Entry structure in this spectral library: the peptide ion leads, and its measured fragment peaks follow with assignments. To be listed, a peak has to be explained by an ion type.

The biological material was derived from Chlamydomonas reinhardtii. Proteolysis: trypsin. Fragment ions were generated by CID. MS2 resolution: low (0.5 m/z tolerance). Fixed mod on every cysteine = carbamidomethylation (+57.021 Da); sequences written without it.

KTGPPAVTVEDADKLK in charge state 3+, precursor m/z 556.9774
388.36; 8 = y3
459.32; 6 = y8(2+)
503.29; 4 = y4
509.93; 10 = y9(2+)
534.24; 3 = b6-H2O
574.36; 5 = y5
641.43; 3 = b13(2+)
651.34; 8 = b7
652.30; 3 = b7 isotope
689.37; 10 = y6
720.55; 34 = y14(2+)
752.54; 8 = b8
761.84; 11 = b15(2+) or y15-H2O(2+)
771.06; 100 = y15(2+)
818.39; 17 = y7
819.32; 6 = y7 isotope
917.45; 3 = y8
1018.52; 4 = y9
Probability correct: 0.99

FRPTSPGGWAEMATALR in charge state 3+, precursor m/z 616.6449
359.49; 32 = y3
460.46; 34 = y4
529.39; 51 = b10(2+)
531.55; 40 = y5
571.51; 18 = b5-H2O
581.58; 100 = y11(2+)
594.11; 76 = b11(2+)
659.61; 68 = b12(2+)
662.45; 33 = y6
694.87; 29 = b13(2+)
743.43; 17 = b7
745.57; 45 = b14(2+)
791.40; 35 = y7
792.44; 17 = y7 isotope
800.61; 19 = b8
837.59; 25 = b16(2+)
862.42; 18 = y8
986.47; 17 = b9
Probability correct: 0.99

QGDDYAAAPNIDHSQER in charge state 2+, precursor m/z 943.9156
399.22; 5 = b4-NH3
519.28; 6 = y4
548.41; 5 = y9(2+)
562.19; 11 = b5-NH3
584.04; 4 = y10(2+)
619.39; 5 = y11(2+)
633.24; 27 = b6-NH3
634.34; 6 = b6-NH3 isotope
654.97; 4 = y12(2+)
656.34; 20 = y5
657.25; 4 = y5 isotope
704.31; 27 = b7-NH3
705.27; 5 = b7-NH3 isotope
736.37; 18 = y13(2+)
771.39; 11 = y6
774.30; 6 = b8-H2O
775.30; 13 = b8-NH3
792.39; 5 = b8
794.00; 23 = y14(2+)
935.19; 30 = prec-H2O(2+)
1078.54; 3 = y9-NH3
1095.51; 100 = y9
1096.51; 40 = y9 isotope
1099.50; 4 = b11-NH3
1166.59; 34 = y10
1167.56; 14 = y10 isotope
1213.55; 6 = b12-H2O
1237.59; 17 = y11
1238.59; 8 = y11 isotope
1308.64; 7 = y12
1309.65; 3 = y12 isotope
1471.66; 6 = y13
1472.68; 4 = y13 isotope
1695.68; 4 = b16-NH3
Probability correct: 0.99